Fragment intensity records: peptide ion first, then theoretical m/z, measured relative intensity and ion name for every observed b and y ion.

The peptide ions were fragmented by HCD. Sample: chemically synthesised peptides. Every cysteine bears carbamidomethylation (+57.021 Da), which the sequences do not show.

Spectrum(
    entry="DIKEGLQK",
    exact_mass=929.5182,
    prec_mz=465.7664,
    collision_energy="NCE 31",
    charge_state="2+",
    mz_values=[147.113, 229.118, 275.171, 351.711, 357.213, 388.255, 408.253, 445.277, 486.256, 543.277, 574.320, 656.361, 702.414, 815.499],
    intensity_values=[0.520, 0.090, 0.100, 0.420, 0.030, 0.020, 0.590, 0.300, 0.080, 0.070, 0.790, 0.150, 1.000, 0.050],
    assignment=["y(1)", "b(2)", "y(2)", "y(6)^2", "b(3)", "y(3)", "y(7)^2", "y(4)", "b(4)", "b(5)", "y(5)", "b(6)", "y(6)", "y(7)"]
)

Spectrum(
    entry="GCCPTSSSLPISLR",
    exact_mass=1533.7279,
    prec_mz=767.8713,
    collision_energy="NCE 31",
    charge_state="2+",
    mz_values=[175.119, 218.059, 288.203, 375.235, 378.090, 576.190, 579.330, 585.372, 659.345, 698.456, 785.488, 872.520, 959.552, 1060.600, 1157.652, 1317.683],
    intensity_values=[0.156, 0.169, 0.026, 0.078, 0.156, 0.013, 0.104, 0.468, 0.234, 0.065, 0.195, 0.208, 0.260, 0.143, 1.000, 0.078],
    assignment=["y(1)", "b(2)", "y(2)", "y(3)", "b(3)", "b(5)", "y(11)^2", "y(5)", "y(12)^2", "y(6)", "y(7)", "y(8)", "y(9)", "y(10)", "y(11)", "y(12)"]
)

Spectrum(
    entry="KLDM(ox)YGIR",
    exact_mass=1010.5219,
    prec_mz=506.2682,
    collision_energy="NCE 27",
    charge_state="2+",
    mz_values=[175.119, 242.186, 288.203, 345.224, 357.213, 385.679, 442.221, 504.249, 508.288, 655.323, 667.312, 724.333, 770.350, 837.417, 883.434],
    intensity_values=[0.222, 0.167, 0.022, 0.111, 0.211, 0.011, 0.044, 0.022, 0.189, 0.333, 0.022, 0.044, 1.000, 0.100, 0.889],
    assignment=["y(1)", "b(2)", "y(2)", "y(3)", "b(3)", "y(6)^2", "y(7)^2", "b(4)", "y(4)", "y(5)", "b(5)", "b(6)", "y(6)", "b(7)", "y(7)"]
)

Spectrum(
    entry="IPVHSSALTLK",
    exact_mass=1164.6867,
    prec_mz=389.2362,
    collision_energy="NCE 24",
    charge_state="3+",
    mz_values=[147.113, 260.197, 361.245, 428.748, 474.329, 478.282, 526.809, 545.366, 632.398, 692.373, 719.430, 856.489, 906.504, 955.557],
    intensity_values=[0.060, 0.030, 0.030, 0.540, 0.020, 0.120, 1.000, 0.030, 0.050, 0.030, 0.170, 0.150, 0.020, 0.010],
    assignment=["y(1)", "y(2)", "y(3)", "y(8)^2", "y(4)", "y(9)^2", "y(10)^2", "y(5)", "y(6)", "b(7)", "y(7)", "y(8)", "b(9)", "y(9)"]
)

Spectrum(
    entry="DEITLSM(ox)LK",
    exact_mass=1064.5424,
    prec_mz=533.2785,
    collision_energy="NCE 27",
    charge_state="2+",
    mz_values=[147.113, 245.077, 260.197, 358.161, 407.232, 411.244, 459.209, 494.264, 607.348, 708.396, 821.480],
    intensity_values=[0.090, 0.780, 0.030, 0.090, 0.030, 0.100, 0.070, 0.270, 0.400, 1.000, 0.470],
    assignment=["y(1)", "b(2)", "y(2)", "b(3)", "y(3)", "y(7)^2", "b(4)", "y(4)", "y(5)", "y(6)", "y(7)"]
)

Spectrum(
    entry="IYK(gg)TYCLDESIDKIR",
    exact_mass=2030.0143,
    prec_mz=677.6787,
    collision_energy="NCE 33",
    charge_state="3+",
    mz_values=[175.119, 208.653, 277.155, 288.203, 322.708, 366.224, 392.205, 416.298, 430.745, 488.259, 519.293, 531.325, 544.801, 620.340, 624.816, 644.409, 706.348, 731.441, 756.872, 860.484, 877.941, 943.434, 959.472, 975.511, 1088.595, 1248.625, 1411.689, 1512.736],
    intensity_values=[0.340, 0.090, 0.200, 0.160, 0.070, 0.120, 0.060, 0.550, 0.120, 0.120, 0.390, 0.550, 0.150, 0.090, 0.370, 0.320, 0.310, 0.820, 0.650, 0.670, 0.820, 0.120, 0.280, 1.000, 0.580, 0.420, 0.290, 0.220],
    assignment=["y(1)", "y(3)^2", "b(2)", "y(2)", "y(5)^2", "y(6)^2", "b(5)^2", "y(3)", "y(7)^2", "y(8)^2", "b(3)", "y(4)", "y(9)^2", "b(4)", "y(10)^2", "y(5)", "y(11)^2", "y(6)", "y(12)^2", "y(7)", "y(13)^2", "b(6)", "y(14)^2", "y(8)", "y(9)", "y(10)", "y(11)", "y(12)"]
)

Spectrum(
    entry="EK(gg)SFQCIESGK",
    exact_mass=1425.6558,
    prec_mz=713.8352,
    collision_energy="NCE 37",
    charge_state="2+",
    mz_values=[147.113, 204.134, 291.166, 372.188, 420.209, 459.220, 533.293, 693.324, 821.382, 968.451, 1055.483],
    intensity_values=[0.320, 0.470, 1.000, 0.230, 0.750, 0.090, 0.340, 0.630, 0.280, 0.340, 0.800],
    assignment=["y(1)", "y(2)", "y(3)", "b(2)", "y(4)", "b(3)", "y(5)", "y(6)", "y(7)", "y(8)", "y(9)"]
)

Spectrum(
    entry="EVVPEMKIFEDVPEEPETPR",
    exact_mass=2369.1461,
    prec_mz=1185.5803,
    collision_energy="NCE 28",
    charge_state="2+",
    mz_values=[229.118, 272.172, 328.187, 373.219, 599.315, 659.323, 685.323, 728.357, 813.417, 908.943, 926.502, 954.453, 1021.991, 1053.521, 1071.525, 1073.570, 1168.548, 1202.613, 1297.591, 1317.640, 1416.708, 1444.659, 1557.743],
    intensity_values=[0.120, 0.050, 0.020, 0.050, 0.300, 0.020, 0.060, 0.060, 0.020, 0.060, 0.200, 0.500, 1.000, 0.300, 0.160, 0.020, 0.100, 0.060, 0.090, 0.140, 0.110, 0.220, 0.080],
    assignment=["b(2)", "y(2)", "b(3)", "y(3)", "y(5)", "b(11)^2", "b(6)", "y(6)", "b(7)", "y(15)^2", "b(8)", "y(8)", "y(17)^2", "y(9)", "y(18)^2", "b(9)", "y(10)", "b(10)", "y(11)", "b(11)", "b(12)", "y(12)", "y(13)"]
)

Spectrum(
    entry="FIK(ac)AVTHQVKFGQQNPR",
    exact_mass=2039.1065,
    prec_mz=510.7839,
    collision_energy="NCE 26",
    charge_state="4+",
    mz_values=[261.160, 272.172, 386.215, 420.242, 431.265, 446.906, 480.588, 487.762, 513.611, 514.273, 537.296, 593.992, 601.325, 631.687, 642.332, 669.855, 699.353, 720.379, 769.913, 805.432, 846.422, 974.517],
    intensity_values=[0.060, 0.010, 0.010, 0.010, 0.030, 0.030, 0.030, 0.020, 0.030, 0.020, 0.190, 1.000, 0.050, 0.180, 0.010, 0.040, 0.020, 0.050, 0.050, 0.060, 0.030, 0.010],
    assignment=["b(2)", "y(2)", "y(3)", "b(7)^2", "b(3)", "y(11)^3", "y(12)^3", "y(8)^2", "y(13)^3", "y(4)", "y(9)^2", "y(15)^3", "y(10)^2", "y(16)^3", "y(5)", "y(11)^2", "y(6)", "y(12)^2", "y(13)^2", "y(14)^2", "y(7)", "y(8)"]
)